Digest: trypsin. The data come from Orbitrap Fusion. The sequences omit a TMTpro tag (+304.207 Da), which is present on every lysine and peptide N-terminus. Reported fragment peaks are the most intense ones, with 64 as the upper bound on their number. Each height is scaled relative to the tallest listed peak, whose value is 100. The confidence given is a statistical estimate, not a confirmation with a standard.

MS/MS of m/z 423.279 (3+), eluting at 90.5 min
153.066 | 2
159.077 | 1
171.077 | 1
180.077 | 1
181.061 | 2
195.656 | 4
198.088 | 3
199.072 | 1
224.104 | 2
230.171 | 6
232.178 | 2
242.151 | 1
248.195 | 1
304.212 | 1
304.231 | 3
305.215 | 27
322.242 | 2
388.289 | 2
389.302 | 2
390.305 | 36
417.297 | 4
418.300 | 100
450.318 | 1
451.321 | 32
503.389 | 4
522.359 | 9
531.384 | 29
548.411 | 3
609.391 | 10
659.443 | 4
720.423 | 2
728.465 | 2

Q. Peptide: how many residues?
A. It has 7 residues.

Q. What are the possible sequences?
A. LVAASAK
Reliability: high, 90%

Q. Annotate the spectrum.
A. 159.08 (AS internal); 242.15 (VAA internal); 305.22 (whole tag); 390.31 (a1); 418.30 (b1); 451.32 (y1); 522.36 (y2); 609.39 (y3); 659.44 (b4); 728.47 (b5-H2O)

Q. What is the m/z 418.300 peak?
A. Peak m/z 418.300 -> b1: the first residue (L), charge 1+.

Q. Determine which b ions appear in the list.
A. b1 and b4.